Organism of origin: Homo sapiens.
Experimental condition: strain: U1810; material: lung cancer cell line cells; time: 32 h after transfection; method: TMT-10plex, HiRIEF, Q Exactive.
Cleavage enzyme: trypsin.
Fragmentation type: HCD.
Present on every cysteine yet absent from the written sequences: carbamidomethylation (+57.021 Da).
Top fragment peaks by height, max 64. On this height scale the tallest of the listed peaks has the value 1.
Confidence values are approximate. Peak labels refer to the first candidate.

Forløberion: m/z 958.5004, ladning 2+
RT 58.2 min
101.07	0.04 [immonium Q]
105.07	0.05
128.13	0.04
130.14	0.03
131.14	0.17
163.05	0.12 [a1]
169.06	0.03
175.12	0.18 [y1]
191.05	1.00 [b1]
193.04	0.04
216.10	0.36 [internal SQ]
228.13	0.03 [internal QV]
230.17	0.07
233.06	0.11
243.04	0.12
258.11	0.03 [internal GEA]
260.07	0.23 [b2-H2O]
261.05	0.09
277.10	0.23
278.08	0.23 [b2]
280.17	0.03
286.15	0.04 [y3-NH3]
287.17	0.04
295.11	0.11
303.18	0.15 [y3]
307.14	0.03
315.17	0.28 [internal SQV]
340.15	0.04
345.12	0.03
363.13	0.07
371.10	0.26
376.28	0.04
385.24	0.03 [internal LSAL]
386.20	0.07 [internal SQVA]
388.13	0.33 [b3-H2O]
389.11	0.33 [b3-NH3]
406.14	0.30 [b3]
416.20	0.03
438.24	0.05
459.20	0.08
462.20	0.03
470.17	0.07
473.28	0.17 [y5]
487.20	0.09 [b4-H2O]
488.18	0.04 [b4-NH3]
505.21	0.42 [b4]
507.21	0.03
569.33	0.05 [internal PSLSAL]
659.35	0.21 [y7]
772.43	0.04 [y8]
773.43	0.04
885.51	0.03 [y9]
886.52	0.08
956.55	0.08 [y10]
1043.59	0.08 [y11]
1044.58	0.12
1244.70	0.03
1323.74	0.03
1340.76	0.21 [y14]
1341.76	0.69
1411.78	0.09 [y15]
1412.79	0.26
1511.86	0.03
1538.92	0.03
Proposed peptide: (+43.01)-M(+15.99)SQVAPSLSALIGEAVGAR
Certainty: 99%
Mods: carbamylation on the N-terminus and oxidation on M1 | Elemental formula: C80H138N24O28S | Precursor mass error: +1.5 ppm | Backbone bonds with an ion: 13 of 18 | From protein: Nucleolar protein 56 (NOP56, O00567) | Protein positions: 289-307 | Taxon: Homo sapiens | Residues whose order the peaks leave open: P6-L8, G13-E14, A15-V16, G17-A18